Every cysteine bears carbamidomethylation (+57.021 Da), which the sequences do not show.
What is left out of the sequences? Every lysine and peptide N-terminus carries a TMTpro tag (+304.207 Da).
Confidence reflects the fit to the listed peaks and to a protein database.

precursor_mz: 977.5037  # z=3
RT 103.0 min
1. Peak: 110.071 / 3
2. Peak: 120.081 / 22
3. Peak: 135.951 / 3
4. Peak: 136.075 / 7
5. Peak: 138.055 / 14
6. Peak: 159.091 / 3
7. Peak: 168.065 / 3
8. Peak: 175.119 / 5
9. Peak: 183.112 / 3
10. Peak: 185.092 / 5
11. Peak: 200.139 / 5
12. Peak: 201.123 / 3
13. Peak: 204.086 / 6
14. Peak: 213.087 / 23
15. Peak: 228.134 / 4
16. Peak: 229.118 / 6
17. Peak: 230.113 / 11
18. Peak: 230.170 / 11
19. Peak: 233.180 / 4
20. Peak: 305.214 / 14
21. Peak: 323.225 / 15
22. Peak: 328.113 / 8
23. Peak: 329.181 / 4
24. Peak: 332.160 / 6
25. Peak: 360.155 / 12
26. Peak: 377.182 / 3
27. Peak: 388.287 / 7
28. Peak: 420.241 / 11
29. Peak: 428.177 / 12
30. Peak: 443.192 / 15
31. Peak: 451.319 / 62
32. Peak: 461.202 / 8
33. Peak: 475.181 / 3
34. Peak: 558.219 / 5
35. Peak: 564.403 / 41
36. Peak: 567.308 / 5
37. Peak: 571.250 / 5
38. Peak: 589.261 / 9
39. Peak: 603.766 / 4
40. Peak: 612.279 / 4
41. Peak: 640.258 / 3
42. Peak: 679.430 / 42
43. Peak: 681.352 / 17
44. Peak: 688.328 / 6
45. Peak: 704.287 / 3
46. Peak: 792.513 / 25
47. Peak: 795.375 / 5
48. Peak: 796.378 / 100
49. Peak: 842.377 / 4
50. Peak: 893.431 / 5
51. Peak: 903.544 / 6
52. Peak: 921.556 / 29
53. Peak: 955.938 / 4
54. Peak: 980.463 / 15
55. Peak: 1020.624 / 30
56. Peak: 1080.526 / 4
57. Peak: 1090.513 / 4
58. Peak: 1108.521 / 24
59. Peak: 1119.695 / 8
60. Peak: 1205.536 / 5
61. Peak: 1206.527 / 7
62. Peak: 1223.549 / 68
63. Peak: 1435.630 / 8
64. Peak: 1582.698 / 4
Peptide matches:
1) DFNDPSQDPDFTQVVELDLK (0.99)
Formula: C118[13C]14H202N26[15N]4O44
Monoisotopic mass: 2929.4842 Da
Matched intensity: 83%
Protein match: Cytoplasmic aconitate hydratase (ACO1, P21399)
Protein positions: 345-364
Protein's organism: Homo sapiens
Measured neutral mass: 2929.489 Da
Residues whose order the peaks leave open: P9-D10, T12-Q13
Fragment assignments:
y1	451.319
y2	564.403
y3	679.430
y4	792.513
y5	921.556
y6	1020.624
y7	1119.695
b1	420.241
b2	567.308
b3	681.352
b4	796.378
b5	893.431
b6	980.463
b7	1108.521
b8	1223.549
b10	1435.630
b11	1582.698
y5-H2O	903.544
b7-H2O	1090.513
b8-H2O	1205.536
b8-NH3	1206.527
a7	1080.526
internal-PS	185.092
internal-QV-CO	200.139
internal-VE-CO	201.123
internal-DP	213.087
internal-QV	228.134
internal-VE	229.118
internal-TQ	230.113
internal-DPD	328.113
internal-TQV	329.181
internal-PDF	360.155
internal-FTQ	377.182
internal-DPSQ	428.177
internal-PDFT	461.202
internal-DPDF	475.181
internal-PDFTQ	589.261
internal-PSQDPD	640.258
internal-PDFTQV	688.328
Imm-F	120.081
cleaved tag	305.214

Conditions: Organism of origin: Homo sapiens. The protein sample was treated with trypsin for digestion. These are HCD spectra acquired on Orbitrap Exploris 480.